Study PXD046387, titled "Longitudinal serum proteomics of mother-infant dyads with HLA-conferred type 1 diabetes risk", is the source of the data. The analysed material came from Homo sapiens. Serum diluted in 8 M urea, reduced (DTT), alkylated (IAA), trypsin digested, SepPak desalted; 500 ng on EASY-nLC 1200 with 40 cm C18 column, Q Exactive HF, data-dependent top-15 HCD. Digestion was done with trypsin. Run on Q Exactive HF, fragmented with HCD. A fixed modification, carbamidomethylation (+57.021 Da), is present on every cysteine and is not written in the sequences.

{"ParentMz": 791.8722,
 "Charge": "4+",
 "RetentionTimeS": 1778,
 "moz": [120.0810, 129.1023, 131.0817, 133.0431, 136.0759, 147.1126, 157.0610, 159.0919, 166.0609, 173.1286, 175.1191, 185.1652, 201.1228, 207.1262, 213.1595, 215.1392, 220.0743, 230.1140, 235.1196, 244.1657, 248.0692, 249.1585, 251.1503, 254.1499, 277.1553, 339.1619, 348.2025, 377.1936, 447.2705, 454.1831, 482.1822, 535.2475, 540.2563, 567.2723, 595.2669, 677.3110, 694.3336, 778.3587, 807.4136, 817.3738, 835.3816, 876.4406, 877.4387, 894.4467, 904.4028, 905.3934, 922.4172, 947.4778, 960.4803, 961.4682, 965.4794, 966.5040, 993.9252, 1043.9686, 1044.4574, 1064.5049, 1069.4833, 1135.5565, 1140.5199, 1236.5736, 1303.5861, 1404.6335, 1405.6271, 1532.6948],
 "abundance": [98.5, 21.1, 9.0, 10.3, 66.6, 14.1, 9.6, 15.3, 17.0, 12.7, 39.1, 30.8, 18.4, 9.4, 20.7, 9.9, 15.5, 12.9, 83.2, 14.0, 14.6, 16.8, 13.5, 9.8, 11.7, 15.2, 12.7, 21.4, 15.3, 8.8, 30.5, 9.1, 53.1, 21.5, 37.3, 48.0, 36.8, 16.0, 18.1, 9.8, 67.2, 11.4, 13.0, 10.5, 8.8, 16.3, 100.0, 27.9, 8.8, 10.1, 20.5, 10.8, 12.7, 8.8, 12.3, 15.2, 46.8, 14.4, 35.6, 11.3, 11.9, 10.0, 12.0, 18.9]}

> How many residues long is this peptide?
The peptide is 28 residues long.

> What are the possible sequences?
CSPHLVLSALTSDNHGATYAFSGTHYW[Oxidation]R
Assignment confidence: high, 90%
Competing matches: none found

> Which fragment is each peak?
120.0810 -> imm F, 133.0431 -> a1, 136.0759 -> imm Y, 159.0919 -> imm W, 173.1286 -> int LS-CO, 175.1191 -> y1, 185.1652 -> int LV-CO, 201.1228 -> int LS, 207.1262 -> int PH-CO, 213.1595 -> int LV, 215.1392 -> int LT, 220.0743 -> a2, 230.1140 -> int GAT, 235.1196 -> int PH, 248.0692 -> b2, 251.1503 -> int HL, 339.1619 -> y4 2+, 348.2025 -> int PHL, 377.1936 -> y2, 447.2705 -> int PHLV, 454.1831 -> a4, 482.1822 -> b4, 535.2475 -> y8 2+, 540.2563 -> y3, 567.2723 -> a5, 595.2669 -> b5, 677.3110 -> y4, 694.3336 -> b6, 778.3587 -> y5, 807.4136 -> b7, 817.3738 -> y6-H2O, 835.3816 -> y6, 876.4406 -> b8-H2O, 894.4467 -> b8, 904.4028 -> y7-H2O, 905.3934 -> y7-NH3, 922.4172 -> y7, 947.4778 -> b9-H2O, 965.4794 -> b9, 1069.4833 -> y8, 1140.5199 -> y9, 1303.5861 -> y10, 1404.6335 -> y11, 1405.6271 -> y11 13C, 1532.6948 -> y13

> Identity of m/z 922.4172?
m/z 922.4172 is assigned as y7, that is, the last 7 residues (SGTHYWR), charge 1+.

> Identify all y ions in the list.
y1, y2, y3, y4, y5, y6, y7, y8, y9, y10, y11 and y13.

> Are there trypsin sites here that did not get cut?
Missed sites: 0.